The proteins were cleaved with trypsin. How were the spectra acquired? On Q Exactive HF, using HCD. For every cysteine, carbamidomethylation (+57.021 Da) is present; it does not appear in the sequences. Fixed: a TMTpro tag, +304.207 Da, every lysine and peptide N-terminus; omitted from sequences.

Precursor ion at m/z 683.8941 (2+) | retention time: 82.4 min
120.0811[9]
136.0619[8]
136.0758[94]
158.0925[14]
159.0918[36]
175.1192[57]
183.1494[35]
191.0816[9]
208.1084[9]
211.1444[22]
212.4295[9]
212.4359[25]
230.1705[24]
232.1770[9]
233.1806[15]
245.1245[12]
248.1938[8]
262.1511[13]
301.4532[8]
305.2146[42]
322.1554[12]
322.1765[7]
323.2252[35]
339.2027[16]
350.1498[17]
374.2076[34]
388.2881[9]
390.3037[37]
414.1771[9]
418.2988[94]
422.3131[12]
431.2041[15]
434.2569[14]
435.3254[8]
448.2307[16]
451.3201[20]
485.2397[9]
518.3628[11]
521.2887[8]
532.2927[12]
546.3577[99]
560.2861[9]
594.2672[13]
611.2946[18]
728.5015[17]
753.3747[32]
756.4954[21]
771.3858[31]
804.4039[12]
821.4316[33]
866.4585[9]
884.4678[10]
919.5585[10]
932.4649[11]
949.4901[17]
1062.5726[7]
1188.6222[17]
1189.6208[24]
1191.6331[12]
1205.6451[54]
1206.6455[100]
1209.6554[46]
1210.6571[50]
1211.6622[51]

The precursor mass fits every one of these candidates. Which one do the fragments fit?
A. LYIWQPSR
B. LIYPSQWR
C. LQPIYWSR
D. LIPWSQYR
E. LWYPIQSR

C - LQPIYWSR. b and y ions matched to peaks: 4 for A, 3 for B, 10 for C, 3 for D and 4 for E.

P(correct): 0.99
Marked peaks: 546.3577 b2, 418.2988 b1, 136.0758 immonium Y, 175.1192 y1, 305.2146 tag ion, 390.3037 a1, 159.0918 immonium W, 183.1494 internal PI-CO, 374.2076 internal PIY, 821.4316 y6, 211.1444 internal PI, 756.4954 b4, 611.2946 y4, 728.5015 a4, 350.1498 internal YW, 949.4901 y7, 339.2027 internal QPI, 448.2307 y3, 431.2041 y3-NH3, 158.0925 y1-NH3, 262.1511 y2, 594.2672 y4-NH3, 804.4039 y6-NH3, 322.1554 internal YW-CO, 245.1245 y2-NH3, 518.3628 a2, 932.4649 y7-NH3, 919.5585 b5, 560.2861 internal PIYW